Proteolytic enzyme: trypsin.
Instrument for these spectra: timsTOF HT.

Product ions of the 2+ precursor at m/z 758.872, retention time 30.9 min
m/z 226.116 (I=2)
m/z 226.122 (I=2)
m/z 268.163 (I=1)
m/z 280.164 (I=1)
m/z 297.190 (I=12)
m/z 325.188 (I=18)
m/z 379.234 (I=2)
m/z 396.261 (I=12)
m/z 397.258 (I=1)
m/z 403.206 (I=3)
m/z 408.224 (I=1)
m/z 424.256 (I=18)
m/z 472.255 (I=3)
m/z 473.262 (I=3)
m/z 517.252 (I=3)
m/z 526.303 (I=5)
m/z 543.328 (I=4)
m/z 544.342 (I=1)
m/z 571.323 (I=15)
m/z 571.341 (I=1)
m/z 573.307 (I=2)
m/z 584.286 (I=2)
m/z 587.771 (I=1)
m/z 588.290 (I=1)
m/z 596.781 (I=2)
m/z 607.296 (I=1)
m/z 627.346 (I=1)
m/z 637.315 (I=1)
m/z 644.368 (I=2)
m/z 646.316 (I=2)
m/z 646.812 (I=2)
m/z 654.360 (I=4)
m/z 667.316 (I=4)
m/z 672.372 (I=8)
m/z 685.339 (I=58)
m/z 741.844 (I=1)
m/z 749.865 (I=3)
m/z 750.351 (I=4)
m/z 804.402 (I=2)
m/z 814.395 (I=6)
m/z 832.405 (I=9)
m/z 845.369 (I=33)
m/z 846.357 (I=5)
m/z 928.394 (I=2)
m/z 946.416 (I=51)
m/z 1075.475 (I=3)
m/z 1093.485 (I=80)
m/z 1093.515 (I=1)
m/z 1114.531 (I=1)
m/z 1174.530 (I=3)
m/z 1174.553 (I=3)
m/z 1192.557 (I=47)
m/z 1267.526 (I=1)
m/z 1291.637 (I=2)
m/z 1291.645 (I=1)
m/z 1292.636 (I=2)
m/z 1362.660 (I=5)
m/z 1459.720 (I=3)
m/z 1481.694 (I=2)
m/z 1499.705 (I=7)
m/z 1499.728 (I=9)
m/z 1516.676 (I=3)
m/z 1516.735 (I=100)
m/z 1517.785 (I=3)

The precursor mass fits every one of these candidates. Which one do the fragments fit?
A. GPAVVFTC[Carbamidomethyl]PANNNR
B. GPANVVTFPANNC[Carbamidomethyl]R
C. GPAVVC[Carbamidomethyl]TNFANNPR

The answer is GPAVVFTC[Carbamidomethyl]PANNNR, option A.

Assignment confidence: very strong, 99%
Identified fragments: b3 (226.116); a4 (297.190); b4 (325.188); a5 (396.261); y3 (403.206); b5 (424.256); y4 (517.252); a6 (543.328); b6 (571.323); y10-18(2+) (587.771); y5 (588.290); y10(2+) (596.781); y11-18(2+) (637.315); y11(2+) (646.316); b7-18 (654.360); b7 (672.372); y6 (685.339); precursor-18(2+) (749.865); precursor-17(2+) (750.351); b8-18 (814.395); b8 (832.405); y7 (845.369); y8 (946.416); y9-18 (1075.475); y9 (1093.485); b11 (1114.531); y10-18 (1174.553); y10 (1192.557); y11 (1291.637); y11 M+1 (1292.636); y12 (1362.660); y13 (1459.720); precursor (1516.735)